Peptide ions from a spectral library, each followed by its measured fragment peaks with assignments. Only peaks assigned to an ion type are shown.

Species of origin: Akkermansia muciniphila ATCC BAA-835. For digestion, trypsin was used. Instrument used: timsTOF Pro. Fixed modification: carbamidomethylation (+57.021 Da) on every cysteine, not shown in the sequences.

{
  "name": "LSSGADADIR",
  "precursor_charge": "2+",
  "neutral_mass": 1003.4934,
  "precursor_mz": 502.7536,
  "mass": [288.203, 303.131, 345.181, 359.175, 402.696, 403.230, 437.205, 474.267, 493.749, 513.223, 589.291, 660.328, 699.338, 717.297, 717.350, 786.373, 804.381, 873.391, 891.409],
  "height": [0.44, 0.02, 0.04, 0.03, 0.04, 0.10, 0.03, 0.29, 0.03, 0.02, 0.42, 0.22, 0.03, 0.04, 0.57, 0.28, 1.00, 0.07, 0.64],
  "assignment": ["y2", "int. SSGA", "b4", "y7++", "y8++", "y3", "y9-H2O++", "y4", "parent-H2O++", "b6-H2O", "y5", "y6", "y7-H2O", "b8", "y7", "y8-H2O", "y8", "y9-H2O", "y9"]
}
How sure: high

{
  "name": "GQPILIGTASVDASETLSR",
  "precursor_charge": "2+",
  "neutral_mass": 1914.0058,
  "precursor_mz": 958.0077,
  "mass": [211.144, 262.152, 283.145, 324.225, 368.229, 396.222, 437.311, 476.284, 481.313, 492.288, 509.305, 605.363, 622.391, 679.415, 692.350, 694.847, 760.397, 763.386, 780.456, 833.485, 851.494, 878.418, 938.518, 1019.587, 1064.512, 1135.562, 1293.631, 1729.929, 1915.009],
  "height": [0.02, 0.02, 0.02, 0.05, 0.03, 0.08, 0.06, 0.03, 0.04, 0.01, 0.26, 0.04, 0.36, 0.08, 0.03, 0.01, 0.02, 0.04, 0.06, 0.02, 0.08, 0.09, 0.01, 0.02, 0.10, 0.03, 0.06, 0.45, 1.00],
  "assignment": ["int. PI", "y2", "b3", "int. PIL", "a4", "b4", "int. PILI", "y4", "a5", "b5-NH3", "b5", "b6-NH3", "b6", "b7", "y6", "y14-H2O++", "y15++", "y7", "b8", "b9-H2O", "b9", "y8", "b10", "b11-H2O", "y10", "y11", "y13", "y17", "parent"]
}
How sure: high

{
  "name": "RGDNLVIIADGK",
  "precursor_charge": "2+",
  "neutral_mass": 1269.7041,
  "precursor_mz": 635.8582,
  "mass": [319.160, 390.198, 503.279, 556.278, 616.361, 626.849, 655.350, 740.438, 768.433, 881.515, 952.553, 1067.582, 1270.710],
  "height": [0.01, 0.02, 0.02, 0.01, 0.01, 0.02, 0.04, 0.01, 0.04, 0.02, 0.02, 0.02, 1.00],
  "assignment": ["y3", "y4", "y5", "b5", "y6", "parent-H2O++", "b6", "a7", "b7", "b8", "b9", "b10", "parent"]
}
How sure: high

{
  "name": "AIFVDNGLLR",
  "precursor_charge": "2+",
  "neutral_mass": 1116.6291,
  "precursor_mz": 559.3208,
  "mass": [219.149, 247.143, 288.204, 332.196, 362.171, 384.261, 401.287, 431.266, 458.250, 458.307, 523.801, 555.322, 572.348, 669.372, 670.351, 687.375, 786.445, 915.495, 916.483, 933.512],
  "height": [0.04, 0.02, 0.05, 0.11, 0.02, 0.01, 0.01, 0.02, 0.02, 0.07, 0.02, 0.02, 0.26, 0.01, 0.04, 1.00, 0.68, 0.04, 0.03, 0.87],
  "assignment": ["int. FV-CO", "int. FV", "y2", "b3", "int. FVD", "y3-NH3", "y3", "b4", "y8-H2O++", "y4", "y9++", "y5-NH3", "y5", "y6-H2O", "y6-NH3", "y6", "y7", "y8-H2O", "y8-NH3", "y8"]
}
How sure: high